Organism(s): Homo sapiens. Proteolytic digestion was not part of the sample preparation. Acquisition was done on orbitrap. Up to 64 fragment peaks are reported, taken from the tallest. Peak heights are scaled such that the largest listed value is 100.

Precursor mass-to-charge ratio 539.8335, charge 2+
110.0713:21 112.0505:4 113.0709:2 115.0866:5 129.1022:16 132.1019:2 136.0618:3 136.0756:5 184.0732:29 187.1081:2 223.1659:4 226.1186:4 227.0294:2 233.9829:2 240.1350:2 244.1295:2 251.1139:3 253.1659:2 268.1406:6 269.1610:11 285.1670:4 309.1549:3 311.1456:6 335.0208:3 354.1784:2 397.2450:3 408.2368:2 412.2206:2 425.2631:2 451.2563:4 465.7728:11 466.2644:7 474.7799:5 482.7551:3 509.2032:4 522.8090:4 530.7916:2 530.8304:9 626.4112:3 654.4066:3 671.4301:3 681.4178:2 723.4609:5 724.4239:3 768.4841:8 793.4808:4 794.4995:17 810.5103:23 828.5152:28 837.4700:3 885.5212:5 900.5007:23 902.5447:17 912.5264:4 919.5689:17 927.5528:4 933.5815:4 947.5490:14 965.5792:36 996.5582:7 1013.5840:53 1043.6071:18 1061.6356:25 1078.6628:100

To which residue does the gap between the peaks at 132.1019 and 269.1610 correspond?
Gap 137.0591: histidine (H), residue mass 137.0589.

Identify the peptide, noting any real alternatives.
QRAGKIRHL - almost certain, 99%

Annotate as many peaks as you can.
precursor at 1078.6628 | b7 at 810.5103 | imm(H) at 110.0713 | y7 at 794.4995 | b8-NH3++ at 465.7728 | y2 at 269.1610 | precursor-H2O++ at 530.8304 | b2-NH3 at 268.1406 | y6 at 723.4609 | y8-NH3 at 933.5815 | b7-NH3 at 793.4808 | b2 at 285.1670 | b7-NH3++ at 397.2450 | a6 at 626.4112 | b6 at 654.4066 | y3 at 425.2631 | y1 at 132.1019 | y3-NH3 at 408.2368

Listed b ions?
b2, b6 and b7.

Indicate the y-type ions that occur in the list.
y1, y2, y3, y6 and y7.